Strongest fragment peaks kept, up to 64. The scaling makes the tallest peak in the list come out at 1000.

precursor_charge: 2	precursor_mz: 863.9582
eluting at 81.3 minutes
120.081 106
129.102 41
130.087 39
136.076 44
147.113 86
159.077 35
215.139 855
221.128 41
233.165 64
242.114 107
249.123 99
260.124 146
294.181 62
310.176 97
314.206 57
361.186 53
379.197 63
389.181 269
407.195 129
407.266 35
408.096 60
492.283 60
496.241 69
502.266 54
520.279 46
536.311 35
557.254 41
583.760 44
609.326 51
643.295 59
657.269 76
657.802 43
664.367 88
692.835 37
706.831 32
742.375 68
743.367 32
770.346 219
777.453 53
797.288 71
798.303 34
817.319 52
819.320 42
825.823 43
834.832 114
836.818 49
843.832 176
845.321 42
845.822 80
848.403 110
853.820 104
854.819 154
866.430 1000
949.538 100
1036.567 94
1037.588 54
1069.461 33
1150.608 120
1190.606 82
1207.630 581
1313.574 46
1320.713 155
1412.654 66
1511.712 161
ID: SATFIGNSTAIQELFK (0.99)
PTMs: none
Formula: C78H123N19O25
Cleavages seen: 13 of 15
Measured neutral mass: 1725.902 Da
Order taken from the database: S1-A2, T9-A10
Peak labels:
120.081 106 "imm. F"
129.102 41 "y1-H2O"
130.087 39 "y1-NH3"
136.076 44 "?"
147.113 86 "y1"
159.077 35 "b2"
215.139 855 "?"
221.128 41 "?"
233.165 64 "?"
242.114 107 "b3-H2O"
249.123 99 "?"
260.124 146 "b3"
294.181 62 "y2"
310.176 97 "?"
314.206 57 "?"
361.186 53 "?"
379.197 63 "a4"
389.181 269 "b4-H2O"
407.195 129 "b4"
407.266 35 "y3"
408.096 60 "?"
492.283 60 "a5"
496.241 69 "?"
502.266 54 "b5-H2O"
520.279 46 "b5"
536.311 35 "y4"
557.254 41 "?"
583.760 44 "?"
609.326 51 "?"
643.295 59 "?"
657.269 76 "?"
657.802 43 "?"
664.367 88 "y5"
692.835 37 "?"
706.831 32 "?"
742.375 68 "?"
743.367 32 "?"
770.346 219 "?"
777.453 53 "y6"
797.288 71 "?"
798.303 34 "?"
817.319 52 "?"
819.320 42 "?"
825.823 43 "?"
834.832 114 "?"
836.818 49 "?"
843.832 176 "?"
845.321 42 "?"
845.822 80 "?"
848.403 110 "?"
853.820 104 "?"
854.819 154 "?"
866.430 1000 "?"
949.538 100 "y8"
1036.567 94 "y9"
1037.588 54 "?"
1069.461 33 "?"
1150.608 120 "y10"
1190.606 82 "y11-NH3"
1207.630 581 "y11"
1313.574 46 "?"
1320.713 155 "y12"
1412.654 66 "?"
1511.712 161 "?"

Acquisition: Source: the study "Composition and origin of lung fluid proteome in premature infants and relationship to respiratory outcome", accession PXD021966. Sample origin: Homo sapiens. Conditions of this sample: material: tracheal aspirate; clinical group: intubated premature infant with lung injury. The protease used was trypsin. Recorded with HCD fragmentation (instrument: Q Exactive).